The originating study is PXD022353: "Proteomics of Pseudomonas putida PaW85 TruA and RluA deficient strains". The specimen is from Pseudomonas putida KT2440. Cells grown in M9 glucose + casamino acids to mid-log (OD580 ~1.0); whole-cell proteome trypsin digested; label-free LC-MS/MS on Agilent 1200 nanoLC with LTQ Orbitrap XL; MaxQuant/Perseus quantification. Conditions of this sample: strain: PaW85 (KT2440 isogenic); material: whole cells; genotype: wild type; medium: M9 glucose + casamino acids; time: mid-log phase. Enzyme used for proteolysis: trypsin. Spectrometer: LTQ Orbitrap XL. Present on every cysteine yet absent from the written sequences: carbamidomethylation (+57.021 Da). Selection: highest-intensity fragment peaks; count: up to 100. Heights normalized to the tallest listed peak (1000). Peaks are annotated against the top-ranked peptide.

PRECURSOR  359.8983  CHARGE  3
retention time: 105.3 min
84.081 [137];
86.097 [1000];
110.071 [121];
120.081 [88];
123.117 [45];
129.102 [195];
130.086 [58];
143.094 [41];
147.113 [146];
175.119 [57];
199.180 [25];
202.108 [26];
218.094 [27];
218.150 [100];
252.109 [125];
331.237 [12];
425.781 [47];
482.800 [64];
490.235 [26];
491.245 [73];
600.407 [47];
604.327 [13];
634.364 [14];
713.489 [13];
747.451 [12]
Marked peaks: 86.097 [immonium L/I], 129.102 [y1-H2O+], 147.113 [y1+], 84.081 [immonium K-NH3], 252.109 [internal GGH], 110.071 [immonium H], 218.150 [y2+], 482.800 [y10++], 130.086 [y1-NH3+], 600.407 [y6+], 425.781 [y8++], 713.489 [y7+], 747.451 [b8+], 331.237 [y3+]
Sequence: LGGHLGLVIAK
Confidence in the match: 0.99
Lower-ranked matches: none
PTMs: none | Elemental formula: C50H88N14O12 | Explained intensity: 83% | Cleavages seen: 7 of 10